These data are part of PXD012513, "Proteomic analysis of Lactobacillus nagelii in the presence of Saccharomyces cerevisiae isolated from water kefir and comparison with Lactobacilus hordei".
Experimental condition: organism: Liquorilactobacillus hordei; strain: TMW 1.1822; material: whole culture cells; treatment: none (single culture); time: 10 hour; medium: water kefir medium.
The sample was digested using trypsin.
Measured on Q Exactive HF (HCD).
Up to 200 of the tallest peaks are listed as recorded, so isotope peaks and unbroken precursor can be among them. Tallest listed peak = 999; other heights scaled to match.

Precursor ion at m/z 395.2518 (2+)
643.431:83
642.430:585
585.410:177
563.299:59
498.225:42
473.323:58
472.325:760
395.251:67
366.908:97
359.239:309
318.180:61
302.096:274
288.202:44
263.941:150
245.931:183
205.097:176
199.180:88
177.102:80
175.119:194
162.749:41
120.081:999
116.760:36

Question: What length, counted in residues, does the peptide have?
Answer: Peptide length = 7 residues.

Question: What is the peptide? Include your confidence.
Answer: FGIIALR [0.99]

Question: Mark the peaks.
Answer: 120.081 (imm. F); 472.325 (y4); 642.430 (y6); 359.239 (y3); 175.119 (y1); 585.410 (y5); 205.097 (b2); 643.431 (y6 isotope); 177.102 (a2); 395.251 (precursor++); 318.180 (b3); 288.202 (y2)